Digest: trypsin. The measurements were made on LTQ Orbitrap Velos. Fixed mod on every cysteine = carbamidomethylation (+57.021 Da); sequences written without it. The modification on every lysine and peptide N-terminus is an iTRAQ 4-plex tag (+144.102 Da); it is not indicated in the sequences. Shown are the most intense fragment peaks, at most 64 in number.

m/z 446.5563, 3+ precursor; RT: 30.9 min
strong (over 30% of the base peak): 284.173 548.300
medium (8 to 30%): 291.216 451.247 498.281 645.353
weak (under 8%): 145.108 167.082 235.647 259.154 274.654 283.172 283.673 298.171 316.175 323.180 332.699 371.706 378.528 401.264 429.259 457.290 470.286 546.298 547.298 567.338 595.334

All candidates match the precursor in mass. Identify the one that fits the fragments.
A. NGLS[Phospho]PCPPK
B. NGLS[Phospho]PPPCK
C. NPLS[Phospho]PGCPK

Best fit: B
Looking at matched b and y ions, we get 7 for A, 10 for B and 4 for C.

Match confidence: 0.99
Peak assignments: y3+ (548.300), b4-H3PO4+ (498.281), y2+ (451.247), y1+ (291.216), y4+ (645.353), y4++ (323.180), y3++ (274.654), b5-H3PO4+ (595.334), a3+ (401.264), b3+ (429.259), b2+ (316.175), y5++ (371.706), b1+ (259.154)